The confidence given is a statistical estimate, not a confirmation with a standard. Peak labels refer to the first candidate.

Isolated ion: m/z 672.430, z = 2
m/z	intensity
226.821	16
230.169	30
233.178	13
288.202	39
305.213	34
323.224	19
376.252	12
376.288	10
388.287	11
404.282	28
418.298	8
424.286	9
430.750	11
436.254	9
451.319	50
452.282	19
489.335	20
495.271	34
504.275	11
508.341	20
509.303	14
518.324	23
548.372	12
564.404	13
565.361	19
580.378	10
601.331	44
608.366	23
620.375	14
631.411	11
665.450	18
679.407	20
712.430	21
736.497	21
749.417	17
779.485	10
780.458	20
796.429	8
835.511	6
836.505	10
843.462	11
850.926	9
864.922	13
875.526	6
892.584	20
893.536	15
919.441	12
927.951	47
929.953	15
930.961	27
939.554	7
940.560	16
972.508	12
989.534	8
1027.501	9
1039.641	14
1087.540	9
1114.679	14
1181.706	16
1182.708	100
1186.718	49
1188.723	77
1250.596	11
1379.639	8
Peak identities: 451.319: y1, 564.404: y2, 665.450: y3, 892.584: y6, 452.282: b1, 509.303: b2, 608.366: b3, 679.407: b4, 780.458: b5, 893.536: b6, 875.526: b6-H2O, 424.286: a1, 580.378: a3, 305.213: whole tag
Rank 1: (tmtpro)-FGVATLK(tmtpro)
Estimated confidence: 99%
PTMs: a TMTpro tag on the N-terminus and a TMTpro tag on K7; Molecular formula: C51[13C]14H108N10[15N]4O15; Share of listed intensity explained: 21%; Bonds covered: 6 of 6; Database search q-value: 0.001; Organism: Bdellovibrio bacteriovorus; Neutral mass: 1342.845 Da; Order not shown by the fragments: none
Likely co-fragmented peptide: (tmtpro)-ALMEYDESLRSELR [z=3] - 288.202: y2, 489.335: b2, 504.275: y4, 620.375: b3, 749.417: b4, 989.534: y8, 1027.501: b6

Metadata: The sample was sourced from Bdellovibrio bacteriovorus HD100. Sample conditions: strain: HD100 and K-12 MG1655; material: cell pellet; genotype: wild type; medium: Ca/HEPES buffer. Digestion was done with trypsin. Instrument: Orbitrap Fusion Lumos.